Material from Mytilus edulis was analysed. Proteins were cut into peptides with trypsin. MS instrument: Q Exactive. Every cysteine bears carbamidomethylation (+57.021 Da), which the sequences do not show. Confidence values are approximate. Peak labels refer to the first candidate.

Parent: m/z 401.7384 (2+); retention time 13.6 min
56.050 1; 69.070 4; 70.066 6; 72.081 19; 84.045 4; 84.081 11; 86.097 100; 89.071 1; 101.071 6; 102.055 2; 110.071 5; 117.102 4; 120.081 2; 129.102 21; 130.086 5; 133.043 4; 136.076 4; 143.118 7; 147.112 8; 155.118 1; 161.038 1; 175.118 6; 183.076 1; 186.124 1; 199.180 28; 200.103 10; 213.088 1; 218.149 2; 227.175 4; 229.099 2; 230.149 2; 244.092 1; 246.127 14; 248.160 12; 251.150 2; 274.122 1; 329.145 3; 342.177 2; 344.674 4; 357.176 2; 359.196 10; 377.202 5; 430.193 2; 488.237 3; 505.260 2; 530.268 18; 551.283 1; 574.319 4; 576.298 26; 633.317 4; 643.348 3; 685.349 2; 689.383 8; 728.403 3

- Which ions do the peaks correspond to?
  84.045 [imm. E-H2O], 84.081 [imm. K-NH3], 86.097 [imm. L/I], 101.071 [imm. Q], 102.055 [imm. E], 129.102 [y1-H2O], 130.086 [y1-NH3], 147.112 [y1], 199.180 [a2], 200.103 [AQ internal], 227.175 [b2], 230.149 [y2-H2O], 248.160 [y2], 329.145 [AQE internal], 377.202 [y3], 430.193 [AQET internal], 488.237 [y4-NH3], 505.260 [y4], 576.298 [y5], 689.383 [y6]

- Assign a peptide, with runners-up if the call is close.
  IIAQETK
Confidence in the match: firm